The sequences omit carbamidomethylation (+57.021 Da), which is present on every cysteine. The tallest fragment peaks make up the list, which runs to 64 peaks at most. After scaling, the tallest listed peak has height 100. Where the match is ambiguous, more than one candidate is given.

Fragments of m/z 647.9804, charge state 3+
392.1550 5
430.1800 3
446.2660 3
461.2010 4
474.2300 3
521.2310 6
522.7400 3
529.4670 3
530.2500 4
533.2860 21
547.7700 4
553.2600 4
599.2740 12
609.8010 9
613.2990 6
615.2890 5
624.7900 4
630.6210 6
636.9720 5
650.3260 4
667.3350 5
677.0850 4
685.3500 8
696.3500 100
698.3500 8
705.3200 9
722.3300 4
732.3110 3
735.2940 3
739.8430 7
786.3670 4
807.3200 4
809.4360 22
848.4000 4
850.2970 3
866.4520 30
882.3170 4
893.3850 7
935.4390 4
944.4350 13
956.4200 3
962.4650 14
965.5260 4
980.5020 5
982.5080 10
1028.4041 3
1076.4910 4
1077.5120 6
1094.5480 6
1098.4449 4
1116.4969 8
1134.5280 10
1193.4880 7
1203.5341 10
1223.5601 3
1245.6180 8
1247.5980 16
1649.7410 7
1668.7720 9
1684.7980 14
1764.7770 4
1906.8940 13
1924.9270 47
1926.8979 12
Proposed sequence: EKPQTTYNNGLYSIGEK, very high
Elemental formula: C85H132N22O30; Precursor error: -14.7 ppm; Share of listed intensity explained: 52%; Bond coverage: 9 of 16; Source protein: HD domain-containing protein (PDIGIT_LOCUS2533, A0A9W4XI99); Protein's organism: Periconia digitata; Measured neutral mass: 1940.919 Da
Annotation:
446.27 y4
533.29 y5
696.35 y6
809.44 y7
866.45 y8
980.50 y9
1094.55 y10
547.77 y10²⁺
1684.80 y15
685.35 b6
848.40 b7
962.47 b8
1076.49 b9
705.32 b12²⁺
1077.51 y10-NH3
667.34 b6-H2O
944.44 b8-H2O
530.25 b9-NH3²⁺
1116.50 b10-NH3
615.29 b11-NH3²⁺
739.84 b13-H2O²⁺
1649.74 b15-NH3
392.16 int. YNN

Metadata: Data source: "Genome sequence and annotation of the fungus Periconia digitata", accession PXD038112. The sample was taken from Periconia digitata. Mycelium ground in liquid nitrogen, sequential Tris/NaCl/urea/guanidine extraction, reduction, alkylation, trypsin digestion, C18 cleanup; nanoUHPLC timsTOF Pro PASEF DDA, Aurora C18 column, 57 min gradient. The sample: strain: Y3 (CNCM I-4278); material: mycelium. The protease used was trypsin. Spectra from timsTOF Pro.